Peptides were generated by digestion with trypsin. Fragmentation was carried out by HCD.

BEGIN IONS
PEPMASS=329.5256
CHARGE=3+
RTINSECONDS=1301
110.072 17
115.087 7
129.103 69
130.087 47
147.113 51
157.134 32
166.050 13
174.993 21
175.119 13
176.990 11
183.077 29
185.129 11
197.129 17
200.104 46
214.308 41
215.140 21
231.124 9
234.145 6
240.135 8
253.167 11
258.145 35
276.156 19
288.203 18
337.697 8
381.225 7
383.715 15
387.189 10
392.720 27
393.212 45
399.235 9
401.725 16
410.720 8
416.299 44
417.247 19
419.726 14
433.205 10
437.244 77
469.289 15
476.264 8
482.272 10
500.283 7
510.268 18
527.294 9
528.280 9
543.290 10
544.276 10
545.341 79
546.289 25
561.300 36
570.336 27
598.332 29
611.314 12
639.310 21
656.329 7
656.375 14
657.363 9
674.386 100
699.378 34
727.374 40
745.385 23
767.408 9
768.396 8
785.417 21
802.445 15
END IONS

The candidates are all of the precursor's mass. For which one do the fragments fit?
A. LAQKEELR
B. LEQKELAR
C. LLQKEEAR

It is A, LAQKEELR.

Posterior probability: 0.99
Fragment assignments: 674.386 [y5]; 437.244 [y7(2+)]; 393.212 [y6-NH3(2+)]; 157.134 [a2]; 392.720 [y6-H2O(2+)]; 546.289 [y4]; 785.417 [y6-NH3]; 417.247 [y3]; 288.203 [y2]; 401.725 [y6(2+)]; 802.445 [y6]; 656.375 [y5-H2O]; 175.119 [y1]; 185.129 [b2]; 387.189 [internal-KEE]; 657.363 [y5-NH3]; 528.280 [y4-H2O]; 399.235 [y3-H2O]; 337.697 [y5(2+)]